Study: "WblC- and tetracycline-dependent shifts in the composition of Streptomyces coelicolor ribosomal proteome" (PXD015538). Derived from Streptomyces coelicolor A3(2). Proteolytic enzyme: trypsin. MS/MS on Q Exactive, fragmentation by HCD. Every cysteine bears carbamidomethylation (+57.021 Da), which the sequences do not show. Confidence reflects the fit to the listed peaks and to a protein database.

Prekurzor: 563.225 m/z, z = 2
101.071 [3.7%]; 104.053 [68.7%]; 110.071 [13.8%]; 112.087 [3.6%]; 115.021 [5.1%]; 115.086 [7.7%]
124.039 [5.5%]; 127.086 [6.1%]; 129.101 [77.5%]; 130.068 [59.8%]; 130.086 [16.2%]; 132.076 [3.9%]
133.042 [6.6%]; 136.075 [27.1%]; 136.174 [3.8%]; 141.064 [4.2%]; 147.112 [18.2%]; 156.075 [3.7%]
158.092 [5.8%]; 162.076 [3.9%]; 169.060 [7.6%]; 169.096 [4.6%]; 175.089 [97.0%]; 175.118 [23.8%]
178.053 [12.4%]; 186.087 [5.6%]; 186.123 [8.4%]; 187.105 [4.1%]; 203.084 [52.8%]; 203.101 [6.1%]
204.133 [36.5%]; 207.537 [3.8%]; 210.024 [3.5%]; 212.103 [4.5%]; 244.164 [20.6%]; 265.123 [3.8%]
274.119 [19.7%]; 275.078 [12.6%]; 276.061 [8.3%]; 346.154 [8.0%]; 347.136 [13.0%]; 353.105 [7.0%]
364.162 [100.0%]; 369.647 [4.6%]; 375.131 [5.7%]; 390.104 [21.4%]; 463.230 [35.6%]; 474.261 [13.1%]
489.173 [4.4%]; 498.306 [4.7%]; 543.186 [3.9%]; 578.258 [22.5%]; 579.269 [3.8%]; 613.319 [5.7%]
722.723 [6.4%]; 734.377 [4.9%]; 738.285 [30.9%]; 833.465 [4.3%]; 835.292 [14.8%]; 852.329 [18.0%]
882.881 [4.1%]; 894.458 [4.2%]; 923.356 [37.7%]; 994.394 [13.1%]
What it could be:
1. MAANCDVCGK [99%]
Chemical formula: C42H72N14O16S3; Monoisotopic mass: 1124.4413 Da; Explained intensity: 70%; Cleavages seen: 9 of 9; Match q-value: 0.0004; Neutral mass: 1124.435 Da
Peak labels: 147.11: y1, 204.13: y2, 364.16: y3, 463.23: y4, 578.26: y5, 738.29: y6, 369.65: y6 2+, 852.33: y7, 923.36: y8, 994.39: y9, 203.08: b2, 274.12: b3, 129.10: y1-H2O, 130.09: y1-NH3, 186.12: y2-H2O, 187.11: y2-NH3, 346.15: y3-H2O, 347.14: y3-NH3, 175.09: a2, 158.09: internal AN-CO, 186.09: internal AN, 275.08: internal NC, 276.06: internal CD, 375.13: internal CDV, 390.10: internal NCD, 489.17: internal NCDV, 104.05: immonium M, 133.04: immonium C(cam)